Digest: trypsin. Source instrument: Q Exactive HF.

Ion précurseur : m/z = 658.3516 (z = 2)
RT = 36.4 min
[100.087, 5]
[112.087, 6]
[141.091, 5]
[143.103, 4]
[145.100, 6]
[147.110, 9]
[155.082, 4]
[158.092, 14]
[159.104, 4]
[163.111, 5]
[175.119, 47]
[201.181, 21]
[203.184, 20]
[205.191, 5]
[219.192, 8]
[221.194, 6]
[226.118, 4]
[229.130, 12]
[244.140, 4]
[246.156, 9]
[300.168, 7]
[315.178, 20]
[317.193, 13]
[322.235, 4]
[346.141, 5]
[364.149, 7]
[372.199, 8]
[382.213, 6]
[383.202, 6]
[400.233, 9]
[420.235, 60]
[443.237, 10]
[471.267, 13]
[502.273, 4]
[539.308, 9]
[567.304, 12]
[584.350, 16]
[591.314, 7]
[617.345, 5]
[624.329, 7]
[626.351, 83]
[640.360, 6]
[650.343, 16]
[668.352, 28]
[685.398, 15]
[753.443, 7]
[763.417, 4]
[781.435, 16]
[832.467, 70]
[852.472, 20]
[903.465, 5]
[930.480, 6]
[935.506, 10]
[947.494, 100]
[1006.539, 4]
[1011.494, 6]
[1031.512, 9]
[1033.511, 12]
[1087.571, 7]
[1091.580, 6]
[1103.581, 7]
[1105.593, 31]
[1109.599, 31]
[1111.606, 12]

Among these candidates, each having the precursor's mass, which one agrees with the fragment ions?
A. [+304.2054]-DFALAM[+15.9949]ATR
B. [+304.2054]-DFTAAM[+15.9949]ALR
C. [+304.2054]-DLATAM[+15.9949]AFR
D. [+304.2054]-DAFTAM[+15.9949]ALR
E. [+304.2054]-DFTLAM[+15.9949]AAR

E: [+304.2054]-DFTLAM[+15.9949]AAR. The number of matched b and y ions is 3 for A, 4 for B, 2 for C, 2 for D and 8 for E.

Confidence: almost certain
Annotated peaks: [(175.119, "y1"), (246.156, "y2"), (317.193, "y3"), (420.235, "b1"), (567.304, "b2"), (668.352, "b3"), (781.435, "b4"), (852.472, "b5"), (158.092, "y1-NH3"), (229.130, "y2-NH3"), (300.168, "y3-NH3"), (471.267, "y5-CH4SO"), (584.350, "y6-CH4SO"), (685.398, "y7-CH4SO"), (832.467, "y8-CH4SO"), (650.343, "b3-H2O"), (763.417, "b4-H2O"), (935.506, "b6-CH4SO"), (1006.539, "b7-CH4SO"), (539.308, "a2"), (640.360, "a3"), (753.443, "a4"), (626.351, "prec-CH4SO++"), (112.087, "immonium R-NH3")]